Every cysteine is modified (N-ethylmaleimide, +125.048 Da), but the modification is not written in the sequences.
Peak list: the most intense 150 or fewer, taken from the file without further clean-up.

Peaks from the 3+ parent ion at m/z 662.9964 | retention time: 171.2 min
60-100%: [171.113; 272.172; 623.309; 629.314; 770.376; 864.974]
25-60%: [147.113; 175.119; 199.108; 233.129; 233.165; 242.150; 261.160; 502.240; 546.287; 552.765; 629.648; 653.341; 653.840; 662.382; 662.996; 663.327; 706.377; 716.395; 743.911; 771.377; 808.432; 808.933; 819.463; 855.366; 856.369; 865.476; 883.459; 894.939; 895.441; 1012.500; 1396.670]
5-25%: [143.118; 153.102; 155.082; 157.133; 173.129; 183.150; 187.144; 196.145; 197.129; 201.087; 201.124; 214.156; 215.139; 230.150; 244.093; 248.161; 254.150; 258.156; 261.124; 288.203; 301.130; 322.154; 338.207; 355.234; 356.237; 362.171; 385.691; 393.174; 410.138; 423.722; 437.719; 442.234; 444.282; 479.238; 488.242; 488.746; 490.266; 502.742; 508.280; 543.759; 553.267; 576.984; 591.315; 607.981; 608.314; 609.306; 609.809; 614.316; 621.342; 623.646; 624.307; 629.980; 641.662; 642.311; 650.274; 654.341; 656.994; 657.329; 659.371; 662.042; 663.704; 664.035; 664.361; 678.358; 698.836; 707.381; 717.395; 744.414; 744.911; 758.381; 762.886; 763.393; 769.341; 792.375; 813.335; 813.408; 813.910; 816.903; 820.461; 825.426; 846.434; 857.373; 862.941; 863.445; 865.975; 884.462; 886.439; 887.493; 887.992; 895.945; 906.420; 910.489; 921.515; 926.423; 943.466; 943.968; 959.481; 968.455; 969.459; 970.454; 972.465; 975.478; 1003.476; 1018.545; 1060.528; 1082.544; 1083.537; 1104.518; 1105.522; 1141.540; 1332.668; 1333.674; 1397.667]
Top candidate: TPYTKPSAEELFDM[+15.9949]LTK
Assignment confidence: confident
Runners-up: none close
Chemical formula: C89H139N19O30S
Mass error: +0.9 ppm
Ion assignments: y6 at 770.376, a2 at 171.113, y16(3+) at 629.314, y5 at 623.309, y15(2+) at 894.939, y7 at 883.459, y15(2+) M+1 at 895.441, y16(3+) M+1 at 629.648, y12 at 1396.670, y6-CH4SO at 706.377, b2 at 199.108, y6 M+1 at 771.377, y1 at 147.113, precursor(3+) at 662.996, precursor(3+) M+1 at 663.327, y7-CH4SO at 819.463, y8 at 1012.500, b10(2+) at 552.765, y2-H2O at 230.150, y2 at 248.161, y4 at 508.280, b10 at 1104.518, y12 M+1 at 1397.667, b3 at 362.171, y12(2+) at 698.836, y16(3+) M+2 at 629.980, y12-CH4SO M+1 at 1333.674, y6-CH4SO M+1 at 707.381, y16(2+) at 943.466, y15-CH4SO(2+) at 862.941, y7 M+1 at 884.462, y6(2+) at 385.691, y15(2+) M+2 at 895.945, b11(2+) M+1 at 609.809, precursor-H2O(3+) M+1 at 657.329, y12-CH4SO at 1332.668, b9-H2O(2+) at 479.238, precursor-CH4SO(3+) at 641.662, precursor-H2O(3+) at 656.994, b9(2+) at 488.242, b8 at 846.434, y14(2+) at 813.408, y14(2+) M+1 at 813.910, b10(2+) M+1 at 553.267, b8(2+) at 423.722, y4-CH4SO at 444.282, int FDM[+15.9949] at 410.138, b11(2+) at 609.306, b9(2+) M+1 at 488.746, b5 at 591.315, y7-CH4SO M+1 at 820.461, b10-H2O(2+) at 543.759, y9 at 1141.540, y5 M+1 at 624.307, b10 M+1 at 1105.522, y16(2+) M+1 at 943.968, y4-H2O at 490.266, y13(2+) at 762.886, y15-CH4SO(2+) M+1 at 863.445, b9 at 975.478, y13(2+) M+1 at 763.393, y7(2+) at 442.234

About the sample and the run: Taxon: Drosophila melanogaster. Sample conditions: strain: S2R+; material: cells; genotype: control knockdown (lacZ dsRNA). Digestion of the proteins employed trypsin. Spectra from Q Exactive Plus, fragmentation method HCD.